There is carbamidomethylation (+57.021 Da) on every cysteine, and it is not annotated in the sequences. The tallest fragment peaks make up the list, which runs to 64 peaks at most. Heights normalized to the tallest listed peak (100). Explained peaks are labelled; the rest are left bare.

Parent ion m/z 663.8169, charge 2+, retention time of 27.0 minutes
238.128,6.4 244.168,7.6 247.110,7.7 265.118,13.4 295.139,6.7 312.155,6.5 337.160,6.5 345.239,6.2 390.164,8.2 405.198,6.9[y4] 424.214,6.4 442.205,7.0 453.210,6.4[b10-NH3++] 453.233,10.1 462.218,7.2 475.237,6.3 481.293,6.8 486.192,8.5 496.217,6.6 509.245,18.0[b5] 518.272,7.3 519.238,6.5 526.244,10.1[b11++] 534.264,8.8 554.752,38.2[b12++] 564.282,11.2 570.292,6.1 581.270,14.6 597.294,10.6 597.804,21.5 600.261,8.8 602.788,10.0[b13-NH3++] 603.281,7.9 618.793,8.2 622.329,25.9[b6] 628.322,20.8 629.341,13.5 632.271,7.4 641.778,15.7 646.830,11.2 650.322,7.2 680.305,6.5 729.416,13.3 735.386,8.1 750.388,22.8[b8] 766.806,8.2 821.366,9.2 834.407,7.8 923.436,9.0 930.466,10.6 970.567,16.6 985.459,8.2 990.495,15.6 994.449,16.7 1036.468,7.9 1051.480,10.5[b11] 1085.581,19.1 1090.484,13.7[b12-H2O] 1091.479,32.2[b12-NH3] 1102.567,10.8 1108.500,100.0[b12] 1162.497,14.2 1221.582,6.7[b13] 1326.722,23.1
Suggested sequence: ANSVHLGAGDEGLS
Probability correct: 99%
Mods: none
Error: -1.4 ppm
Share of listed intensity explained: 37%
Protein: Ligand-binding SRPBCC domain protein (CCNA_03880, A0A0H3IA75)
Position in protein: 151-164
Species: Caulobacter vibrioides
Measured neutral mass: 1325.619 Da
Residues whose order the peaks leave open: A1-H5, G7-A8, G9-D10

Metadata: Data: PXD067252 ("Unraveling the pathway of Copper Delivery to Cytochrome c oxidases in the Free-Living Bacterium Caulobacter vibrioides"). In terms of species, the sample is from Caulobacter vibrioides NA1000. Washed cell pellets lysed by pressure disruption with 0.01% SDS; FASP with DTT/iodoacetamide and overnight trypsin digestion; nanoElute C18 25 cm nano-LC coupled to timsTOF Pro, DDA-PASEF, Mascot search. Conditions of this sample: strain: NA1000; material: whole cells. Protease for the digest: trypsin. Tandem mass spectra were obtained on timsTOF Pro.